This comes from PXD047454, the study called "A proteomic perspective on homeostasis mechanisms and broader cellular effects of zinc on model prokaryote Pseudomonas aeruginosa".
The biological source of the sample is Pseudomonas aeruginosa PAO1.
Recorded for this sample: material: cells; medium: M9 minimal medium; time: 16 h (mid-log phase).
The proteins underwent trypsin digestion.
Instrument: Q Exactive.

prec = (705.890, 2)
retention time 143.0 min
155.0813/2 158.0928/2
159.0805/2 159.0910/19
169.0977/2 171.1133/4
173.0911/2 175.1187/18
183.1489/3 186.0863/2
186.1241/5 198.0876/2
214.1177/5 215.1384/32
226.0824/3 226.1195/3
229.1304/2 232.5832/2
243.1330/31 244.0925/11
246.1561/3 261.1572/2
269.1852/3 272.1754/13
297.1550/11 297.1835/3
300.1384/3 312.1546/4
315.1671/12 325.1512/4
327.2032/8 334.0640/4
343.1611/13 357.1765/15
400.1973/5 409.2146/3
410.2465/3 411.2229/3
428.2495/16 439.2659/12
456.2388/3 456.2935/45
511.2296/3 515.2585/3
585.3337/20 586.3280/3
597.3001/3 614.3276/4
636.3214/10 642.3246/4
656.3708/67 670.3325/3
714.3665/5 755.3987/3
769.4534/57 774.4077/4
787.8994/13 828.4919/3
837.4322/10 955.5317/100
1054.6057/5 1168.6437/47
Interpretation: LEGGVWLAEPIAR - 0.99
PTMs: none
Share of listed intensity explained: 77%
Bond coverage: 9 of 12
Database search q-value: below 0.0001
Source protein: 3-methyl-2-oxobutanoate hydroxymethyltransferase 2 (panB2, Q9HV70)
Taxon: Pseudomonas aeruginosa
Peak identities:
mz,ion
158.0928,y1-NH3
159.0910,W immonium
175.1187,y1
214.1177,internal-GGV
215.1384,a2
226.0824,internal-EGG-H2O
229.1304,y2-NH3
243.1330,b2
244.0925,internal-EGG
246.1561,y2
343.1611,internal-EGGV
357.1765,b4
400.1973,internal-GGVW
411.2229,internal-LAEP
428.2495,a5
439.2659,y4-NH3
456.2388,b5
456.2935,y4
585.3337,y5
614.3276,a6
642.3246,b6
656.3708,y6
755.3987,b7
769.4534,y7
955.5317,y8
1054.6057,y9
1168.6437,y11